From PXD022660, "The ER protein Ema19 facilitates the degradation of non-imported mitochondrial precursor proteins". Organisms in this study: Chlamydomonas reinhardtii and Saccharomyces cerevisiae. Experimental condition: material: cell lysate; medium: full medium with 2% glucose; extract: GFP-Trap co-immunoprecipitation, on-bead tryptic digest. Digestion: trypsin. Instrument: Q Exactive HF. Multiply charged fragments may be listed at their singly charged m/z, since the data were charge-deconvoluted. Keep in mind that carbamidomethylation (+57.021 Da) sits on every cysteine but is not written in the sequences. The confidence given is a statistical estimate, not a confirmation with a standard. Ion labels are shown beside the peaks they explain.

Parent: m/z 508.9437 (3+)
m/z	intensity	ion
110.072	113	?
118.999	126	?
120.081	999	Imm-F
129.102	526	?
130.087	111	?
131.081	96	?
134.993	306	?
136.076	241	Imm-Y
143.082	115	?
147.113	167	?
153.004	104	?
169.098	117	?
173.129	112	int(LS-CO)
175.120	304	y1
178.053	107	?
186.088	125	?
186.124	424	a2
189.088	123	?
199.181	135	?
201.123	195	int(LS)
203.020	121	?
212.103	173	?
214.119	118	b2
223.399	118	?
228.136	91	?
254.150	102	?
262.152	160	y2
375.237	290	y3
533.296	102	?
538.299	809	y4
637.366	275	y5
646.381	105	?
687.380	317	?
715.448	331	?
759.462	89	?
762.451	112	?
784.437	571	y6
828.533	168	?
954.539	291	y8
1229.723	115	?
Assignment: NVNDKGIFVYLSR
Confidence: near certain
Lower-ranked matches: nothing close
PTMs: none; Formula: C69H109N19O20; Precursor error: -0.2 ppm; Share of listed intensity explained: 53%; From protein: rRNA biogenesis protein RRP5 (RRP5, Q05022); Protein positions: 1186-1198; Taxon: Saccharomyces cerevisiae; Observed mass: 1523.809 Da; Order not fixed by the main ion series: N1-V2, N3-K5, G6-I7